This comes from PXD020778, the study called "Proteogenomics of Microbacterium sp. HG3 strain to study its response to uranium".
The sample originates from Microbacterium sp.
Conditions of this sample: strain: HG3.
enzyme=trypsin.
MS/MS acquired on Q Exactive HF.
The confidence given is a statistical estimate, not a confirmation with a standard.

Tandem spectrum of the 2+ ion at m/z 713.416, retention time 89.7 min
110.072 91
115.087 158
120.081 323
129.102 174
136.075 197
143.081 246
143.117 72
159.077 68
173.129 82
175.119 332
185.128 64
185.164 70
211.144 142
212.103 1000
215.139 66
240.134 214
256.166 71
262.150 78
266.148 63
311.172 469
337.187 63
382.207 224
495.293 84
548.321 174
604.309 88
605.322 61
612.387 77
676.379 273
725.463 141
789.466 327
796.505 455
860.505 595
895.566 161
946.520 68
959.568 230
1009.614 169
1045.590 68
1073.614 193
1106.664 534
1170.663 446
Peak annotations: y1 = 175.119, y4 = 548.321, y5 = 676.379, y6 = 789.466, y7 = 860.505, y8 = 959.568, y9 = 1073.614, y10 = 1170.663, b2 = 143.081, b3 = 256.166, y5-CH4SO = 612.387, y6-CH4SO = 725.463, y7-CH4SO = 796.505, y9-CH4SO = 1009.614, y10-CH4SO = 1106.664, a2 = 115.087, int(PNV) = 311.172, int(PNVA) = 382.207, int(PNVAI) = 495.293
Best hit: AALPNVAIQM(+15.99)LLR
ID confidence: 0.99
Other possibilities: n/a
PTMs: oxidation on M10; Formula: C63H112N18O17S; Theoretical neutral mass: 1424.8174 Da; Intensity explained: 62%; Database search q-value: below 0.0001; Measured neutral mass: 1424.817 Da; Order not shown by the fragments: M10-L12